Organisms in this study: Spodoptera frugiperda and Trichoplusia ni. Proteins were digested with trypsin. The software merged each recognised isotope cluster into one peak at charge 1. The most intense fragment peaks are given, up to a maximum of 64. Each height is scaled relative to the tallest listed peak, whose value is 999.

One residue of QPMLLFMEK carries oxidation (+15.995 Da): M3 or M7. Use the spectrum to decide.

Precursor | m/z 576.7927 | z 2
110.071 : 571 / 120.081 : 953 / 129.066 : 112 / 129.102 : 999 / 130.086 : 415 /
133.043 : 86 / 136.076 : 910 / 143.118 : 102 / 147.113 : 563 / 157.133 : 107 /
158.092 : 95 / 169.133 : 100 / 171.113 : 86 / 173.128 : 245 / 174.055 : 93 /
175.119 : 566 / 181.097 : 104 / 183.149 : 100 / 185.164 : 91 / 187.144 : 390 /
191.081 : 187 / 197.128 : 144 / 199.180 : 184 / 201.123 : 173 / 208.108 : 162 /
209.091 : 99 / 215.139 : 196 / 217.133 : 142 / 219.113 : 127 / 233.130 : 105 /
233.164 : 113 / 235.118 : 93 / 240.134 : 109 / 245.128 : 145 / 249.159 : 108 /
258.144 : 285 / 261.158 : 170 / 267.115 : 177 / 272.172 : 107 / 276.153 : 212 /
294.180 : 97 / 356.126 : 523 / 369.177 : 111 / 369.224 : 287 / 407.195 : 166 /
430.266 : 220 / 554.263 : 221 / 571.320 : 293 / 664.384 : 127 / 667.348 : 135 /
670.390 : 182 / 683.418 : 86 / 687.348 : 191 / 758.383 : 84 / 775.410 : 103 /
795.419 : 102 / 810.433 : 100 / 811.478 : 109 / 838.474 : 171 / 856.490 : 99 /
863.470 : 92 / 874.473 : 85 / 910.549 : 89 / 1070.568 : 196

Putting the modification on M3 matches y(3) at 407.195, y(4) at 554.263 and y(5) at 667.348; putting it on M7 does not. The modification lies on M3, hence QPM(ox)LLFMEK.

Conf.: near certain, 99%
Annotated peaks: 129.102 y(1)-H2O; 120.081 imm F; 147.113 y(1); 356.126 b(3)-NH3; 130.086 y(1)-NH3; 258.144 y(2)-H2O; 554.263 y(4); 276.153 y(2); 407.195 y(3); 208.108 b(2)-H2O; 667.348 y(5); 209.091 b(2)-NH3; 863.470 y(7)-CH4SO